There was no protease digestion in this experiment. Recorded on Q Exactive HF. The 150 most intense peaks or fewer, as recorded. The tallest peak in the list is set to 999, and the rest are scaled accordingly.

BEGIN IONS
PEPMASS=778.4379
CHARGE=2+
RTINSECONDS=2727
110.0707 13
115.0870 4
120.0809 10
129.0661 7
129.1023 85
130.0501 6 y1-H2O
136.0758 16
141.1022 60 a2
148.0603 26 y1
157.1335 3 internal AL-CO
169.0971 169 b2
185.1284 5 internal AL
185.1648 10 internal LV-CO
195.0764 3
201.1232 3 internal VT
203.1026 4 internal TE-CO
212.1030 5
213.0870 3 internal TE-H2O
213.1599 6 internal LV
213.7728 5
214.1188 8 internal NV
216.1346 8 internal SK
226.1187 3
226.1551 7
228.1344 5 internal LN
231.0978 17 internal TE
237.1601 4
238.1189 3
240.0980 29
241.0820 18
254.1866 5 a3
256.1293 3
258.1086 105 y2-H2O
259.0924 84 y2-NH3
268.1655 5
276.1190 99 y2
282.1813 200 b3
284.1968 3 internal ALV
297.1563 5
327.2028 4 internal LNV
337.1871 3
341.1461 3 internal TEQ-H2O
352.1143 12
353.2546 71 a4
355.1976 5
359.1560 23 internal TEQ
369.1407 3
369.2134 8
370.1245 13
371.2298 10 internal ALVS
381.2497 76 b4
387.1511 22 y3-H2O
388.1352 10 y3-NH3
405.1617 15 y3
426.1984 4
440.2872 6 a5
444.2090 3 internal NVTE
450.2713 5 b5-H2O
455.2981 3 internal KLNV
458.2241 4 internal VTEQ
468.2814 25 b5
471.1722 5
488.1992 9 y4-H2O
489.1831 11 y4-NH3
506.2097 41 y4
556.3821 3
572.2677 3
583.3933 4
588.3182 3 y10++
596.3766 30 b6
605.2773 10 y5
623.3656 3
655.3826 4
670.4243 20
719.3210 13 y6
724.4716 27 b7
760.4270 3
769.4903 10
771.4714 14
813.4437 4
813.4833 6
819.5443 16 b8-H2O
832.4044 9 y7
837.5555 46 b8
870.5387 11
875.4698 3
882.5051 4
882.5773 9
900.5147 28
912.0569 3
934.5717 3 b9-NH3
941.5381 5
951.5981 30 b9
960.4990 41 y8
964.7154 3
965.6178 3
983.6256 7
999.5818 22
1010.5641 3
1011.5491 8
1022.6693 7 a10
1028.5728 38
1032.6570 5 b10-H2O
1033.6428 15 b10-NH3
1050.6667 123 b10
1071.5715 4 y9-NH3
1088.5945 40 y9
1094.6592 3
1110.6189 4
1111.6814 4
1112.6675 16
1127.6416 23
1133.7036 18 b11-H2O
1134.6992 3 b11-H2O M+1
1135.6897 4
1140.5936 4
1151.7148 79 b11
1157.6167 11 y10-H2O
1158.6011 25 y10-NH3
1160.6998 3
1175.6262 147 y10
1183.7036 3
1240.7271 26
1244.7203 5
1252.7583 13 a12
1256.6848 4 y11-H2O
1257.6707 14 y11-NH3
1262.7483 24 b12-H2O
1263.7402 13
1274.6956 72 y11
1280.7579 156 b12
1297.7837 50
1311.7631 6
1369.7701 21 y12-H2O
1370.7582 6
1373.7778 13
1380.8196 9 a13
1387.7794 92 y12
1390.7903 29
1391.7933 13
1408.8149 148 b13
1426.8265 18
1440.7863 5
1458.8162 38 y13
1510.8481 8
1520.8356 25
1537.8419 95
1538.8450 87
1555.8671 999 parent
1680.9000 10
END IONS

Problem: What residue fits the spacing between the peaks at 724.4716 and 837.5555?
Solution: Observed 113.0839, residue mass 113.0841, matched to leucine or isoleucine (L/I).

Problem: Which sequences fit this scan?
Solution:
  PALVSKKLNVTEQE	99%